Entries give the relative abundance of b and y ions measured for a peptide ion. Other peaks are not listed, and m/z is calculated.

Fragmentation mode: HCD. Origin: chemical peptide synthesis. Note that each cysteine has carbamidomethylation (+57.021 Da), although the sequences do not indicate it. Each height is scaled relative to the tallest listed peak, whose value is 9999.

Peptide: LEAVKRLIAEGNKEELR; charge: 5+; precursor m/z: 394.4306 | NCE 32
MZ 175.1190 INT 8500 y1
MZ 243.1339 INT 2800 b2
MZ 288.2030 INT 7201 y2
MZ 314.1711 INT 800 b3
MZ 337.6952 INT 1999 y5++
MZ 349.2214 INT 600 b6++
MZ 375.2326 INT 300 b10+++
MZ 394.7167 INT 2099 y6++
MZ 405.7634 INT 400 b7++
MZ 413.2395 INT 200 b4
MZ 417.2456 INT 7900 y3
MZ 423.2274 INT 3701 y7++
MZ 432.2541 INT 1300 b12+++
MZ 476.6037 INT 600 y12+++
MZ 487.7487 INT 1700 y8++
MZ 519.3020 INT 1800 y13+++
MZ 523.2673 INT 1700 y9++
MZ 546.2882 INT 9999 y4
MZ 552.3248 INT 1600 y14+++
MZ 576.0038 INT 700 y15+++
MZ 579.8093 INT 1300 y10++
MZ 590.8561 INT 400 b11++
MZ 674.3832 INT 1999 y5
MZ 810.5196 INT 300 b7
MZ 845.4476 INT 700 y7

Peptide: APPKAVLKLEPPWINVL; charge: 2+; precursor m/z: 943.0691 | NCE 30
MZ 132.1019 INT 100 y1
MZ 169.0972 INT 3300 b2
MZ 231.1703 INT 600 y2
MZ 266.1499 INT 400 b3
MZ 345.2133 INT 400 y3
MZ 394.2449 INT 900 b4
MZ 458.2973 INT 300 y4
MZ 465.2820 INT 1400 b5
MZ 564.3504 INT 1999 b6
MZ 572.8581 INT 300 b11++
MZ 621.3845 INT 300 b12++
MZ 677.4344 INT 2300 b7
MZ 714.4241 INT 2800 b13++
MZ 741.4294 INT 700 y6
MZ 770.9661 INT 5297 b14++
MZ 805.5294 INT 900 b8
MZ 827.9876 INT 8100 b15++
MZ 838.4822 INT 9999 y7
MZ 859.0242 INT 200 y15++
MZ 877.5218 INT 7201 b16++
MZ 907.5505 INT 1300 y16++
MZ 918.6135 INT 1600 b9
MZ 967.5247 INT 300 y8
MZ 1047.6561 INT 7997 b10
MZ 1144.7089 INT 600 b11
MZ 1208.7037 INT 800 y10
MZ 1241.7616 INT 200 b12
MZ 1321.7878 INT 700 y11
MZ 1420.8562 INT 500 y12
MZ 1427.8409 INT 1000 b13
MZ 1491.8933 INT 600 y13
MZ 1540.9250 INT 1300 b14
MZ 1717.0411 INT 1200 y15

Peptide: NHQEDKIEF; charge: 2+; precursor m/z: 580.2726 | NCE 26
MZ 166.0863 INT 1538 y1
MZ 252.1091 INT 6152 b2
MZ 295.1288 INT 1538 y2
MZ 380.1677 INT 769 b3
MZ 433.2118 INT 1538 b7++
MZ 497.7331 INT 9999 b8++
MZ 523.2511 INT 3845 y8++
MZ 624.2372 INT 1538 b5
MZ 752.3322 INT 2307 b6
MZ 780.3774 INT 1538 y6
MZ 865.4163 INT 3845 b7
MZ 908.4360 INT 3076 y7
MZ 994.4589 INT 769 b8

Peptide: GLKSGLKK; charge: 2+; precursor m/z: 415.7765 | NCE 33
MZ 147.1128 INT 6000 y1
MZ 171.1128 INT 1500 b2
MZ 275.2078 INT 2500 y2
MZ 299.2078 INT 500 b3
MZ 330.7238 INT 1999 y6++
MZ 386.2398 INT 3200 b4
MZ 387.2658 INT 700 y7++
MZ 388.2918 INT 500 y3
MZ 443.2613 INT 700 b5
MZ 445.3133 INT 1500 y4
MZ 532.3453 INT 9999 y5
MZ 556.3453 INT 1400 b6
MZ 660.4403 INT 6601 y6
MZ 684.4403 INT 500 b7